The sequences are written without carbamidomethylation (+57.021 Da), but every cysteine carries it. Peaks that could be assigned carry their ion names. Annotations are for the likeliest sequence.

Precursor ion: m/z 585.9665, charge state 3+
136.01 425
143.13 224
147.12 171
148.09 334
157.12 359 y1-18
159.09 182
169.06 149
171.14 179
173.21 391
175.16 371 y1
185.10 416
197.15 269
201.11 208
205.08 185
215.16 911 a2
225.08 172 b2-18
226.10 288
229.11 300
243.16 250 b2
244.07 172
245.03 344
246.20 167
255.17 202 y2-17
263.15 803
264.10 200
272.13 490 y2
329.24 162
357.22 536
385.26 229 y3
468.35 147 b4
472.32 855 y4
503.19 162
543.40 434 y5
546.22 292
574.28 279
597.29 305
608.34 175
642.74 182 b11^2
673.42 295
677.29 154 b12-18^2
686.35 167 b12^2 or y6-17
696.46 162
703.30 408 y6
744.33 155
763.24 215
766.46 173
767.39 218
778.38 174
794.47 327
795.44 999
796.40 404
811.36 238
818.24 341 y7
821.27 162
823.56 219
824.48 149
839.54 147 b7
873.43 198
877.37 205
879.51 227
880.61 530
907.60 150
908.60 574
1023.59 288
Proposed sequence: ELPKLEEVDCASLPR
Confidence: 99%
Lower-ranked matches: nothing close
Mods: only the fixed ones; Elemental formula: C75H126N20O26S; Mass error: -5.5 ppm; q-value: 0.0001; From protein: Thioredoxin domain-containing protein (AB1Y20_009091, A0AB34K0E3); Taxon: Prymnesium parvum; Observed mass: 1754.878 Da

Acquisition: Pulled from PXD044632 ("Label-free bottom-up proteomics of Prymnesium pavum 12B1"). Sample organism: Prymnesium parvum. Recorded for this sample: strain: 12B1; material: lyophilized cell pellet; extract: tryptic peptides (urea/SDS lysate). Enzyme used for proteolysis: trypsin. For these measurements the instrument was Orbitrap Fusion and fragmentation was done by HCD. Fragment masses are of low resolution, good to about 0.5 m/z.